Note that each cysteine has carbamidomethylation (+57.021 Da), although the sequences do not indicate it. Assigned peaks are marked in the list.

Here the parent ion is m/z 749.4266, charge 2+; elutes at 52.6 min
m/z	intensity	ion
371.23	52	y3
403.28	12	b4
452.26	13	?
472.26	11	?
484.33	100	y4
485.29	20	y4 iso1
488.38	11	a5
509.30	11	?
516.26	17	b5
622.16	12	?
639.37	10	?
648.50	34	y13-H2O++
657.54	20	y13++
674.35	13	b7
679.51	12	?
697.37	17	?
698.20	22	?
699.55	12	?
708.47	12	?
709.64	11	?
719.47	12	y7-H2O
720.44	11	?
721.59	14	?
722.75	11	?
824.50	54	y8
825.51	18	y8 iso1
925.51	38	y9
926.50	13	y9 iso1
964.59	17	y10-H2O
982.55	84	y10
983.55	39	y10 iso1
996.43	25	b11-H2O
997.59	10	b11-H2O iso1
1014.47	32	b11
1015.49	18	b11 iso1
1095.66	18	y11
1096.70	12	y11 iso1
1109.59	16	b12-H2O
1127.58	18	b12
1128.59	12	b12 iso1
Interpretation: AIAM[Oxidation]LGTSPGVLPVR [firm, 99%]
Modified residues: oxidation on M4
Chemical formula: C66H116N18O19S
Share of listed intensity explained: 80%
Bonds covered: 7 of 14
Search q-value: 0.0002
Stretches of unproven order: A1-I2, A3-M4, S8-V11, P13-R15

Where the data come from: The sample comes from Trypanosoma cruzi Dm28c. The sample was digested using trypsin. Note that the instrument was LTQ Orbitrap XL ETD. Expect fragment mass errors of up to 0.5 m/z.